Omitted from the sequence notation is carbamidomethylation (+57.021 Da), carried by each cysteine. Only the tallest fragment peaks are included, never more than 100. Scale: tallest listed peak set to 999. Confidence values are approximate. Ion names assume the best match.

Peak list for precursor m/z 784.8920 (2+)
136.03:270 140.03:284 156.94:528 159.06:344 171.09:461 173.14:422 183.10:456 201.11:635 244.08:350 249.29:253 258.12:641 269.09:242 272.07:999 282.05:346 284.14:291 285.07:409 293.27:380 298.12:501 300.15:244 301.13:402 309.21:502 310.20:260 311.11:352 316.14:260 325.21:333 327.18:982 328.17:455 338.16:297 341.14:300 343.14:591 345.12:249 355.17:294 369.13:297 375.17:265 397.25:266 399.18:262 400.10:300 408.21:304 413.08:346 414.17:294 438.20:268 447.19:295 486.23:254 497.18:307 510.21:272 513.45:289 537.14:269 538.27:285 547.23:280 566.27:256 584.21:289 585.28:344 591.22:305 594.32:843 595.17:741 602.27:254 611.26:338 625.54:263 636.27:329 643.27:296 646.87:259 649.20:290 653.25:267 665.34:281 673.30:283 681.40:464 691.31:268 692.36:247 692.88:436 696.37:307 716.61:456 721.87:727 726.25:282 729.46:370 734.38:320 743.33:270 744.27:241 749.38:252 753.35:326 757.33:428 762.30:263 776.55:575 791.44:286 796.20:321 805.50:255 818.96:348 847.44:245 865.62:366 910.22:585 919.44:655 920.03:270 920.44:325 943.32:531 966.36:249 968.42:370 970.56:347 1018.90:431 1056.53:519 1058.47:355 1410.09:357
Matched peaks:
immonium Y 136.03
immonium W 159.06
a2 173.14
b2-H2O 183.10
b2 201.11
a3 244.08
b3 272.07
b4 343.14
b5 414.17
y4 447.19
y5 594.32
y13^2 749.38
y6 757.33
y7 943.32
y8 1056.53
Assignment: AEAAAVLWYFGDQK
Conf.: confident
Modified residues: none; Formula: C74H105N17O21; Precursor error: +1.5 ppm; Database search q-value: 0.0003; Protein: S-layer region-like (Tery_0372, Q119I3); Location: 351-364; Species: Trichodesmium erythraeum; Neutral mass: 1567.769 Da

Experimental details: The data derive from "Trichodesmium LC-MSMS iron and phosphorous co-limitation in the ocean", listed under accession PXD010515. Material from Trichodesmium erythraeum IMS101 was analysed. The sample: strain: IMS101. The peptides result from digestion with trypsin. The spectra were recorded on Orbitrap Fusion. Fragment m/z values are accurate only to about 0.5.